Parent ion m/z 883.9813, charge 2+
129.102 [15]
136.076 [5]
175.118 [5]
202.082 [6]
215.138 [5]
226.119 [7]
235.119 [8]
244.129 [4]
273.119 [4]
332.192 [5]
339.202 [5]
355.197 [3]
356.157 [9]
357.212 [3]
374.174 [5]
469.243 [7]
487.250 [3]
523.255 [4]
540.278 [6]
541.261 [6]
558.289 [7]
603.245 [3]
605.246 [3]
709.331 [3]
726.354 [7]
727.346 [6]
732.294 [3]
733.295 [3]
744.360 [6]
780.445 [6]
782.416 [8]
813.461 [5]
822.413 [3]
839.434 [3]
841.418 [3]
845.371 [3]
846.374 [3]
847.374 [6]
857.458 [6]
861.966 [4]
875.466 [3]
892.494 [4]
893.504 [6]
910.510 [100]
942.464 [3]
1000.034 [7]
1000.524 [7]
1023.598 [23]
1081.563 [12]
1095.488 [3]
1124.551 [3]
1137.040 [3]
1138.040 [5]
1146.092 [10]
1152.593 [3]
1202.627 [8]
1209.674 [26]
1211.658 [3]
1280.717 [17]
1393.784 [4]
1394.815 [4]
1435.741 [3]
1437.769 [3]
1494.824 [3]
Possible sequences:
1. NSATLAWLPPLRDGGAK (high, 99%)
Theoretical neutral mass: 1765.9475 Da
Precursor mass error: +0.3 ppm
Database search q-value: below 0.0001
Taxon: Mus musculus
Neutral mass: 1765.948 Da
Residues the ladder does not order: N1-S2, P10-D13, G14-K17
Peak annotations: y(1)-H2O at 129.102; b(2) at 202.082; int(TL) at 215.138; b(3) at 273.119; y(4) at 332.192; b(4)-H2O at 356.157; int(ATLA) at 357.212; b(4) at 374.174; b(5)-H2O at 469.243; b(5) at 487.250; b(6)-H2O at 540.278; b(6)-NH3 at 541.261; b(6) at 558.289; b(7)-H2O at 726.354; b(7)-NH3 at 727.346; b(7) at 744.360; y(8) at 813.461; b(8)-H2O at 839.434; b(8) at 857.458; precursor-NH3++ at 875.466; y(9)-H2O at 892.494; y(9) at 910.510; y(10) at 1023.598; y(11) at 1209.674; y(12) at 1280.717; y(13) at 1393.784; b(13) at 1435.741; y(14) at 1494.824

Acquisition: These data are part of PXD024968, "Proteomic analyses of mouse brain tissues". The sample material stems from Mus musculus. Tissue proteins run briefly into an SDS-PAGE gel, single band excised, trypsin digested; label-free shotgun LC-MS/MS on a Q Exactive HF; Mascot search against mouse SwissProt. The sample was digested using trypsin. Note that the data were acquired on Q Exactive HF with HCD fragmentation.